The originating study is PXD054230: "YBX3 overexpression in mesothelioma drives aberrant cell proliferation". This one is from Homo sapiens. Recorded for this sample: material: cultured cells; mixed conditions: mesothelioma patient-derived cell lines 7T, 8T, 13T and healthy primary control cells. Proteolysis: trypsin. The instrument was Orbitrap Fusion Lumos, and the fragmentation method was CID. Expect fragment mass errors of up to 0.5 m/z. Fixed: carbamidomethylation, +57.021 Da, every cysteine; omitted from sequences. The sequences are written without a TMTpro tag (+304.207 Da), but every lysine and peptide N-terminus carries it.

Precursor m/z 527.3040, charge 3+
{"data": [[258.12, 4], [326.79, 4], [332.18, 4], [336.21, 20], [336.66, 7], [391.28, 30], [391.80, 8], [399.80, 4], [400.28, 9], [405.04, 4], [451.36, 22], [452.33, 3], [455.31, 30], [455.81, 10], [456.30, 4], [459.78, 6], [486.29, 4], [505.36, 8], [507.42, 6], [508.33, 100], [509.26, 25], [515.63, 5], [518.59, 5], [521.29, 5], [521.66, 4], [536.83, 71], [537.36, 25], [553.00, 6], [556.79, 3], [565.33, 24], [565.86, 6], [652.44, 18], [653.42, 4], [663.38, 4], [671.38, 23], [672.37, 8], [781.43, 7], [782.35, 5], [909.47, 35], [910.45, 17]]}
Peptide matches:
  SLFEQYGK 99%
Modified residues: only the fixed ones
Cleavages seen: 6 of 7
Precursor neutral mass: 1578.890 Da
Stretches of unproven order: S1-L2
Marked peaks:
y3(2+): 336.21
b4(2+): 391.28
y4(2+): 400.28
y1: 451.36
y1 M+1: 452.33
b5(2+): 455.31
b2: 505.36
y2: 508.33
y2 M+1: 509.26
b6(2+): 536.83
b7(2+): 565.33
b3: 652.44
y3: 671.38
y3 M+1: 672.37
b4: 781.43
b4 M+1: 782.35
b5: 909.47
b5 M+1: 910.45